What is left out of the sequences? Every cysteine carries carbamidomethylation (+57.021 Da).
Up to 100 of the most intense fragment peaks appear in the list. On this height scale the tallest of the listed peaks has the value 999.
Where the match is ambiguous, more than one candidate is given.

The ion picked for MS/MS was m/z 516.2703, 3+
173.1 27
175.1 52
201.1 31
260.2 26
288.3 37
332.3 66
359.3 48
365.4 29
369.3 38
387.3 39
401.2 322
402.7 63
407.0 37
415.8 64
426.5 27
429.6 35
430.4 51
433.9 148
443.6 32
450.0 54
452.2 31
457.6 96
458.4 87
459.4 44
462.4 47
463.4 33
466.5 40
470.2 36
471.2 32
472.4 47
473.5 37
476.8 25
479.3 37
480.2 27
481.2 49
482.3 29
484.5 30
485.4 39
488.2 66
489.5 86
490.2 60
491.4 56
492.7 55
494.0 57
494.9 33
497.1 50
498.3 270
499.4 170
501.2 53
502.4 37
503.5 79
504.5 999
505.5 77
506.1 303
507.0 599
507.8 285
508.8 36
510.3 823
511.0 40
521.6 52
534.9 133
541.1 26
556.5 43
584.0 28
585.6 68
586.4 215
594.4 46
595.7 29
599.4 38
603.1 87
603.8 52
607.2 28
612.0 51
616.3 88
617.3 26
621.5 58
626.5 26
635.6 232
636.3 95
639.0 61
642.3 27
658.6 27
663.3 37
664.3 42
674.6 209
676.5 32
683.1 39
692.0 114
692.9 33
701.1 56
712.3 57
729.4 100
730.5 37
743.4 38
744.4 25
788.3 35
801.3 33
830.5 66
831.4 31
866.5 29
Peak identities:
260.2: y2
359.3: y3
488.2: y4
616.3: y5
729.4: y6
866.5: y7
433.9: y7++
534.9: y9++
603.1: y10++
674.6: y12++
479.3: b5
635.6: b12-H2O++
692.0: b13-H2O++
457.6: b9-H2O++ or b9-NH3++
510.3: precursor-H2O+++
617.3: y5 isotope
730.5: y6 isotope
Assignment: QAAAHSDHLQEVLK
Conf.: confident, 99%
Modifications: none | Calculated mass: 1545.7900 Da | Bond coverage: 9 of 13 | Order taken from the database: Q1-A2, S6-D7, L13-K14

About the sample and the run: The material is from Magallana gigas. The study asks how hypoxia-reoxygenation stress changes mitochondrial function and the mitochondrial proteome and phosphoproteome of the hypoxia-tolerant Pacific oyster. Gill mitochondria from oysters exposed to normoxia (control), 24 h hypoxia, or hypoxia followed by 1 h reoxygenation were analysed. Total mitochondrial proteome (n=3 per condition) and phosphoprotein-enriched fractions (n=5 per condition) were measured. The sample: material: gill mitochondria; extract: phosphoprotein-enriched mitochondrial proteins. The protease used was trypsin. Expect fragment mass errors of up to 0.5 m/z.